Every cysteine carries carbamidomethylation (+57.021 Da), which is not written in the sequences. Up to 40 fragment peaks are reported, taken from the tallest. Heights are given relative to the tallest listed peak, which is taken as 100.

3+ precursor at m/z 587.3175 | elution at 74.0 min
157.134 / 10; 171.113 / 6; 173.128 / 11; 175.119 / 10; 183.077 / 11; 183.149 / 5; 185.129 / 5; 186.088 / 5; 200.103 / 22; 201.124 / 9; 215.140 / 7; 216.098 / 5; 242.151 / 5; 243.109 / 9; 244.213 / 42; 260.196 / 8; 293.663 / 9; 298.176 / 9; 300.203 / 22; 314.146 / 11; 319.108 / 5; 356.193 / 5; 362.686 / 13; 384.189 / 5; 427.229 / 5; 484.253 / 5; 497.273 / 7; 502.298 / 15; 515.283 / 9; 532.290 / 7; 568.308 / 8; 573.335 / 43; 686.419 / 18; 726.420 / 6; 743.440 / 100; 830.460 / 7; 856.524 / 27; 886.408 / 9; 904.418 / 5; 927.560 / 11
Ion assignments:
260.196: y2+
502.298: y4+
573.335: y5+
686.419: y6+
743.440: y7+
856.524: y8+
927.560: y9+
200.103: b2+
515.283: b5+
904.418: b9+
726.420: y7-NH3+
183.077: b2-NH3+
384.189: b4-H2O+
497.273: b5-H2O+
568.308: b6-H2O+
886.408: b9-H2O+
157.134: int. LA-CO
171.113: int. IG
185.129: int. LA
186.088: int. AN
215.140: int. TL
242.151: int. QL
243.109: int. NQ
314.146: int. ANQ
319.108: int. ASC
356.193: int. NQL
427.229: int. IANQ
Suggested sequence: AQTTLASCAIGIANQLK, high, 99%
Mods: only the fixed ones
Theoretical neutral mass: 1758.9298 Da
Mass error: +0.5 ppm
Source protein: WH2 domain-containing protein (EHI_007000, C4M0H3)
Protein positions: 35-51
Residues whose order the peaks leave open: A1-Q2, T3-L5, A6-C8, N14-Q15, L16-K17

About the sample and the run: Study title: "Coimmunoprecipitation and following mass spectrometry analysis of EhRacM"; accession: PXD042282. The sample analysed here came from Entamoeba histolytica HM-1:IMSS. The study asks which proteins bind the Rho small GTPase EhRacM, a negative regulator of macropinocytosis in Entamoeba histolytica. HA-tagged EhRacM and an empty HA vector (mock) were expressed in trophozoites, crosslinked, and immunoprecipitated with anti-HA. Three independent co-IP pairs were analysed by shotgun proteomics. Recorded for this sample: strain: HM-1:IMSS; material: trophozoites; genotype: empty vector (pEhEx-HA mock); treatment: DSP crosslinking; medium: BIS medium; extract: anti-HA co-immunoprecipitation eluate. Digestion enzyme: trypsin. Spectra were acquired on Orbitrap Fusion Lumos.